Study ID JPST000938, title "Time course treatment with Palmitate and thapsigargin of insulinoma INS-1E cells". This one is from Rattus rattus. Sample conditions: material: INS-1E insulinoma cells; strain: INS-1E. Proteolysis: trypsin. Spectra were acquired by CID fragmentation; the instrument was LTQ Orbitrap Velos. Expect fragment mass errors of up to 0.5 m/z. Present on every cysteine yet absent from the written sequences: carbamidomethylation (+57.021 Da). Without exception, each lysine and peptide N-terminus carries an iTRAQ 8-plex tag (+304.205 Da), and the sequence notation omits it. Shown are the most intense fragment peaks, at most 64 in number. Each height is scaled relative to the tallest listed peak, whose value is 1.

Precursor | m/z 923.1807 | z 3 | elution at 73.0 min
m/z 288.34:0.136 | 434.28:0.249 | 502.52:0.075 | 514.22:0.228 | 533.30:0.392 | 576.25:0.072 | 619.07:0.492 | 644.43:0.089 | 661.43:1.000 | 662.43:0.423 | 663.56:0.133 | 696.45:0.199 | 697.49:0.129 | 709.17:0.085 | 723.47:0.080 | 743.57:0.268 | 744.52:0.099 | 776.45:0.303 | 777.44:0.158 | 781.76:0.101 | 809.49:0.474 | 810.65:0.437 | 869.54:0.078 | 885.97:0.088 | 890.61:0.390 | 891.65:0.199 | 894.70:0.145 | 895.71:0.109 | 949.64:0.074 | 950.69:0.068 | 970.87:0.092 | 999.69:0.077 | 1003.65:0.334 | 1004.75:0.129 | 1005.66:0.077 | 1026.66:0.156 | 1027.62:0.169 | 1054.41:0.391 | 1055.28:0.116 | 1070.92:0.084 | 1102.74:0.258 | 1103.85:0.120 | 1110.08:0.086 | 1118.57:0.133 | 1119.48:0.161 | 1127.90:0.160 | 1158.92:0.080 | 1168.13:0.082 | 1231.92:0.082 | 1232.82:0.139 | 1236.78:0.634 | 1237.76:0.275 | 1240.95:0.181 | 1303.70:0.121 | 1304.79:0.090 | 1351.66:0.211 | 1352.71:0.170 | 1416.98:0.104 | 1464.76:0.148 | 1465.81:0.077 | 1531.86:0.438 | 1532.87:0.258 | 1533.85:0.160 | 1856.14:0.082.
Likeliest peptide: EVPIFLVSNLDPLLHDFPELR (confidence 99%)
Molecular formula: C123[13C]7H203N30[15N]O35 | Calculated monoisotopic mass: 2766.5263 Da | Error: -2.2 ppm | Explained intensity: 73% | Bonds covered: 14 of 20 | Protein: Immunity-related GTPase family M protein (Irgm, Q6AYC2) | Protein positions: 227-247 | Observed mass: 2766.520 Da
Ion assignments: 661.43: y5 | 1236.78: y10 | 619.07: y10^2+ | 1531.86: b11 | 662.43: y5 isotope | 533.30: b2 | 1054.41: b16^2+ | 890.61: b5 | 1003.65: b6 | 776.45: y6 | 1237.76: y10 isotope | 743.57: b4 | 1532.87: b11 isotope | 1102.74: b7 | 434.28: b1 | 514.22: y4 or y8^2+ | 1351.66: y11 | 891.65: b5 isotope | 1240.95: b19^2+ | 1352.71: y11 isotope | 1127.90: b17^2+ | 777.44: y6 isotope | 1026.66: y8 | 1464.76: y12 | 288.34: y2 | 1118.57: y19^2+ or b17-H2O^2+ | 1004.75: b6 isotope | 1303.70: b9 | 1103.85: b7 isotope | 1416.98: b10 | 744.52: b4 isotope | 1304.79: b9 isotope | 644.43: y5-NH3 | 709.17: b10^2+ | 1168.13: y20^2+ or b18-NH3^2+ | 1231.92: b19-H2O^2+ | 1158.92: y20-H2O^2+ | 1465.81: y12 isotope | 502.52: b6^2+